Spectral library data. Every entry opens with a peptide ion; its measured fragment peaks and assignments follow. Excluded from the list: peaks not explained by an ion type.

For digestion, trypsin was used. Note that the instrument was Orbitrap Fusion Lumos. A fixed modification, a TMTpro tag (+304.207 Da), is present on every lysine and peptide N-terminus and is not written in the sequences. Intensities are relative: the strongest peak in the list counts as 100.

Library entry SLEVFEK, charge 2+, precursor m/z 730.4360
```
243.133[3] <int. LE>
305.214[21] <whole tag>
364.252[7] <a1>
392.247[41] <b1>
451.320[52] <y1>
477.336[9] <a2>
487.317[4] <b2-H2O>
505.330[26] <b2>
562.350[6] <y2-H2O>
580.362[41] <y2>
606.379[11] <a3>
616.362[3] <b3-H2O>
634.372[100] <b3>
705.447[16] <a4>
721.431[16] <prec-H2O++>
727.431[70] <y3>
733.441[84] <b4>
826.499[38] <y4>
852.515[11] <a5>
880.510[42] <b5>
937.528[5] <y5-H2O>
955.543[22] <y5>
981.560[7] <a6>
1009.551[45] <b6>
1068.628[18] <y6>
```
ID confidence: 0.99